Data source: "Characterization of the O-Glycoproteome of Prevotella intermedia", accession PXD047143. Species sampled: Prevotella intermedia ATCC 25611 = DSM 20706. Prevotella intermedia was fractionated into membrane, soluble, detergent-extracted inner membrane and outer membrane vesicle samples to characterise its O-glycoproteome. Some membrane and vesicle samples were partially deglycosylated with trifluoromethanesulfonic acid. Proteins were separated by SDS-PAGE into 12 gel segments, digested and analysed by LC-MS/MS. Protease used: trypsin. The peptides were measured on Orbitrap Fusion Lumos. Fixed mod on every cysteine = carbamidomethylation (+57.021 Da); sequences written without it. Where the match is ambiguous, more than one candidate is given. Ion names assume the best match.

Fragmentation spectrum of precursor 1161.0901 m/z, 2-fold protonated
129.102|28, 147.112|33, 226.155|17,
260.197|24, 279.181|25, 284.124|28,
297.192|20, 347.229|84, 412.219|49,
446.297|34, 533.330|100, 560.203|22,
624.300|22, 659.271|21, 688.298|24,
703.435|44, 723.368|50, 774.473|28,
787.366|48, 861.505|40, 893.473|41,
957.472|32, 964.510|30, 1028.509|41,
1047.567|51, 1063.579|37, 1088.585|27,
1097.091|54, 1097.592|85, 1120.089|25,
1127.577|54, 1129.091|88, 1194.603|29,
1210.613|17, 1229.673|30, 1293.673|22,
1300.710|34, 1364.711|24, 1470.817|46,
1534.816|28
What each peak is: y1 +K (147.112); y2 +I (260.197); y3 +S (347.229); y4 +V (446.297); y5 +S (533.330); y7 +GI (703.435); y8 +A (774.473); y9 +S (861.505); y11 +GE (1047.567); y12 +M(+15.99) (1194.603); y13 +V (1293.673); y14 +A (1364.711); y16 +GL (1534.816); b2 +KP (226.155); b3 +A (297.192); b4 +D (412.219); b6 +M(+15.99)E (688.298); b7 +V (787.366); b9 +GL (957.472); b10 +A (1028.509); b11 +V (1127.577); y1-H2O (129.102); y13-CH4SO (1229.673); y14-CH4SO (1300.710); y16-CH4SO (1470.817); b3-H2O (279.181); b6-CH4SO (624.300); b7-CH4SO (723.368); b9-CH4SO (893.473); b10-CH4SO (964.510); b11-CH4SO (1063.579); b12-CH4SO (1210.613); parent-CH4SO++ (1129.091); internal PAD (284.124); internal PADM(+15.99)E (560.203); internal PADM(+15.99)EV (659.271)
Candidates, best first:
1. KPADM(+15.99)EVGLAVM(+15.99)GESAGISVSIK: secure, 99%
PTMs: oxidation on M5 and oxidation on M12 | Monoisotopic mass: 2320.1654 Da | Cleavages seen: 17 of 22 | Measured neutral mass: 2320.166 Da